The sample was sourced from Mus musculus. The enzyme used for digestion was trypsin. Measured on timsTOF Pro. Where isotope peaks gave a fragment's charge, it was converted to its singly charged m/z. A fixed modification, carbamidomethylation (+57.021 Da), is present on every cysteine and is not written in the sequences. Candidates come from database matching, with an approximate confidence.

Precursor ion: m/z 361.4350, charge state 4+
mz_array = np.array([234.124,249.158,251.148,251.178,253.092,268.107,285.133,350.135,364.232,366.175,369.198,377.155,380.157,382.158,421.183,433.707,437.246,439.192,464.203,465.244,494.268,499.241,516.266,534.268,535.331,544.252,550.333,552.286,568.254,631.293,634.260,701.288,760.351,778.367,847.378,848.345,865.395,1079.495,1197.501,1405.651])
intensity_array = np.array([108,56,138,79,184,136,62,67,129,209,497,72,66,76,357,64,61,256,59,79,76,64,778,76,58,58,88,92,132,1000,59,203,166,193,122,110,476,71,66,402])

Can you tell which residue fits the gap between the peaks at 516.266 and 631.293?
Spacing 115.027 -> aspartate (D), residue mass 115.027.

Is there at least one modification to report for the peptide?
No, none to report.

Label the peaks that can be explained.
369.198: y3 | 516.266: y4 | 631.293: y5 | 778.367: y6 | 865.395: y7 | 1079.495: y9 | 364.232: b3 | 499.241: y4-NH3 | 760.351: y6-H2O | 847.378: y7-H2O | 251.148: int. IH | 253.092: int. HD | 285.133: int. FH | 350.135: int. SFD | 366.175: int. IHD | 439.192: int. HDVS | 465.244: int. IHDV

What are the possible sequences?
* LIHDVSFDFHGR: high

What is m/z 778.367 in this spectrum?
m/z 778.367 is identified as y6, representing the last 6 residues (FDFHGR), charge 1+.

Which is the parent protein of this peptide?
Nucleoporin SEH1 (Seh1l, Q8R2U0), residues 14 to 25.

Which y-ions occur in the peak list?
y3, y4, y5, y6, y7 and y9.